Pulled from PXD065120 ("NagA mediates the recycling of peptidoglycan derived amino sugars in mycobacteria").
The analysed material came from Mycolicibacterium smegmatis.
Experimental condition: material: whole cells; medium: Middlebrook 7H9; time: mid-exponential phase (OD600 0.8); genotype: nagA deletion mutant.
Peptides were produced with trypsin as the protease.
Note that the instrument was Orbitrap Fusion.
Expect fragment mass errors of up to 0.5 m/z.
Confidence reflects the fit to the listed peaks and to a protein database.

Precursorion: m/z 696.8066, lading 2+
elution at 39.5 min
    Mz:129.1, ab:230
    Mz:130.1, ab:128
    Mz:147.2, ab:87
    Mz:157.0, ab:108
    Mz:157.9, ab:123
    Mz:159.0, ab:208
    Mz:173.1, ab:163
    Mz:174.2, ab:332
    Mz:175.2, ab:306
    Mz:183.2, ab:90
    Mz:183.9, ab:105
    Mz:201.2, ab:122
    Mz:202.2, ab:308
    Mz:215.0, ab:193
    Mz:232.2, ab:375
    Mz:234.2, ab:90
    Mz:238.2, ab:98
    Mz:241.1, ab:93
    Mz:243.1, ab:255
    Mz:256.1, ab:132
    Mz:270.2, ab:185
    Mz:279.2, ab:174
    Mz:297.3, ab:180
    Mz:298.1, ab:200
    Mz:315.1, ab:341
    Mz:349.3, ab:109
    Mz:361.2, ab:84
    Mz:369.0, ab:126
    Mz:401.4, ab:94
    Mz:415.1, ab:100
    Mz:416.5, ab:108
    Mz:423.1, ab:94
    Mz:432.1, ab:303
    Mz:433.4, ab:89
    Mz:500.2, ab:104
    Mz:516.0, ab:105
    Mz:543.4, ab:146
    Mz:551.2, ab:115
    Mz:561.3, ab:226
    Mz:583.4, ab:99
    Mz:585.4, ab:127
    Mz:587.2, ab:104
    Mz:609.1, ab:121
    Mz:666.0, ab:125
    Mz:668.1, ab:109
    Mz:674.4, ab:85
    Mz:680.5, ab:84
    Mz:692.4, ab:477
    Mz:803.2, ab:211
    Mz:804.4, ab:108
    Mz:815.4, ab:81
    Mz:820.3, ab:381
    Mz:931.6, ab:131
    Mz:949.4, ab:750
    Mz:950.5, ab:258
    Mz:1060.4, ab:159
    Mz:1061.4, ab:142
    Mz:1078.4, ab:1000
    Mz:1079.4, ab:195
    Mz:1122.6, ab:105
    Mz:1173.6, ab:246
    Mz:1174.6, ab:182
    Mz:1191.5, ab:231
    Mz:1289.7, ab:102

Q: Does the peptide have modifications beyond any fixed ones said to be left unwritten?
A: No modifications to list.

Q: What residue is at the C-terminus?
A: Residue: arginine (R).

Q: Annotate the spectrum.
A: 157.0 = y1-H2O | 174.2 = a2 | 202.2 = b2 | 232.2 = y2 | 298.1 = b3-NH3 | 315.1 = b3 | 361.2 = y3 | 432.1 = y4 | 561.3 = y5 | 692.4 = y6 | 815.4 = b7-NH3 | 820.3 = y7 | 949.4 = y8 | 950.5 = y8 isotope | 1078.4 = y9 | 1079.4 = y9 isotope | 1173.6 = y10-H2O | 1174.6 = y10-H2O isotope | 1191.5 = y10

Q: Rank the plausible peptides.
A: NSLEEQMEAEGR
Match probability: 99%
Could also be: none

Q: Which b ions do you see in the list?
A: b2 and b3.